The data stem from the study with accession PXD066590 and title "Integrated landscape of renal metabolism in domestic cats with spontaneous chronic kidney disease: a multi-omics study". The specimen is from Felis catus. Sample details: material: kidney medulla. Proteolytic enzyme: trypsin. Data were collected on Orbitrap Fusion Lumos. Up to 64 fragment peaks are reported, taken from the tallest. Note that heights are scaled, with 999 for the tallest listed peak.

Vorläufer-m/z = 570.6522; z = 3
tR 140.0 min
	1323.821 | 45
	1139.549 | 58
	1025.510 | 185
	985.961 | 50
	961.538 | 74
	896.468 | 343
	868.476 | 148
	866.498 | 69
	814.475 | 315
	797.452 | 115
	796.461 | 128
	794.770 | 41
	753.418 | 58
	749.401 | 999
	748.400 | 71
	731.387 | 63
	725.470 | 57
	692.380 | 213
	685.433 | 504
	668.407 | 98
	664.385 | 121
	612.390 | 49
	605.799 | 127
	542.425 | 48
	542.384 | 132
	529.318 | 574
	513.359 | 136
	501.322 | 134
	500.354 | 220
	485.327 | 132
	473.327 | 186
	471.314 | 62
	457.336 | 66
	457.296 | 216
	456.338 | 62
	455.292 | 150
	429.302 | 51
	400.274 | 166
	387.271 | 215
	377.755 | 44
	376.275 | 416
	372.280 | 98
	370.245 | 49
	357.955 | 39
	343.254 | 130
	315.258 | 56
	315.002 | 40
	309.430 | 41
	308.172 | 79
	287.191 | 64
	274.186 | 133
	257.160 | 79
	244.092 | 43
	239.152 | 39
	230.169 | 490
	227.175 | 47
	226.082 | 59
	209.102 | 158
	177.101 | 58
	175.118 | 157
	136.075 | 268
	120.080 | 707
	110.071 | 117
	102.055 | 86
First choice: (tmt)-LGEYGFQ(deam)NALLVR [65%]; alternatively (tmt)-LGEYGFQ(deam)NALIVR [35%]
Precursor neutral mass: 1708.935 Da
Annotated peaks for the first candidate: 102.055 [imm E] | 120.080 [imm F] | 136.075 [imm Y] | 175.118 [y1] | 227.175 [int(LL)] | 230.169 [whole tag] | 244.092 [int(Q(deam)N)] | 257.160 [y2-NH3] | 274.186 [y2] | 315.258 [a1] | 343.254 [b1] | 370.245 [y3-NH3] | 372.280 [a2] | 387.271 [y3] | 400.274 [b2] | 500.354 [y4] | 501.322 [a3] | 529.318 [b3] | 664.385 [a4] | 668.407 [y6-NH3] | 685.433 [y6] | 692.380 [b4] | 731.387 [b5-H2O] | 749.401 [b5] | 797.452 [y7-NH3] | 814.475 [y7] | 868.476 [a6] | 896.468 [b6] | 961.538 [y8] | 1025.510 [b7] | 1139.549 [b8]